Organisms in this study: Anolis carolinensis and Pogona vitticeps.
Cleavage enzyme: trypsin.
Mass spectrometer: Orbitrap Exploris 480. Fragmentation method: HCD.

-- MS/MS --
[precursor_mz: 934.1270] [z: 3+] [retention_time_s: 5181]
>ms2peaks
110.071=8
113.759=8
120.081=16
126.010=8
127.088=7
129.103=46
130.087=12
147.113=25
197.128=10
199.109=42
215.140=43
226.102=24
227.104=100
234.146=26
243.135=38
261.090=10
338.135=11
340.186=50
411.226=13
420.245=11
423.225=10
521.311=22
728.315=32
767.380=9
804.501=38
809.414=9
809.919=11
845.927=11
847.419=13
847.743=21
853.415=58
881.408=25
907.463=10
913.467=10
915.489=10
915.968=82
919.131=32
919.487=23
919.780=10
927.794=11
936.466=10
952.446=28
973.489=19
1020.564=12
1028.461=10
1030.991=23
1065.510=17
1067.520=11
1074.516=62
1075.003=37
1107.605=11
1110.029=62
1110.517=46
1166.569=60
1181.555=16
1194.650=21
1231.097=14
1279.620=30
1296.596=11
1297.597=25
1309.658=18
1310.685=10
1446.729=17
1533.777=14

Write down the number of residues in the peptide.
26 residues in total.

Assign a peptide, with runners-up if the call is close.
1. IEPELASDDPVTSHDSSTN[+0.9840]GLINFIK | 98%

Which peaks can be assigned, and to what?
{"227.104": "EP internal", "915.968": "y17++", "1110.029": "y21++", "1074.516": "y20++", "1166.569": "b11", "853.415": "y24+++", "340.186": "b3", "129.103": "y1-H2O", "215.140": "a2", "199.109": "EP-CO internal", "804.501": "y7", "243.135": "b2", "1075.003": "b21-H2O++", "1279.620": "y24++", "147.113": "y1", "1030.991": "y19++", "521.311": "y4", "1194.650": "y11", "973.489": "y18++", "1309.658": "y12", "1446.729": "y13", "1065.510": "y20-H2O++", "120.081": "F immonium", "1231.097": "y23++", "1533.777": "y14", "411.226": "PELA internal", "1020.564": "y9", "130.087": "y1-NH3", "1107.605": "y10", "197.128": "PV internal", "907.463": "y17-NH3++", "767.380": "y14++", "110.071": "H immonium"}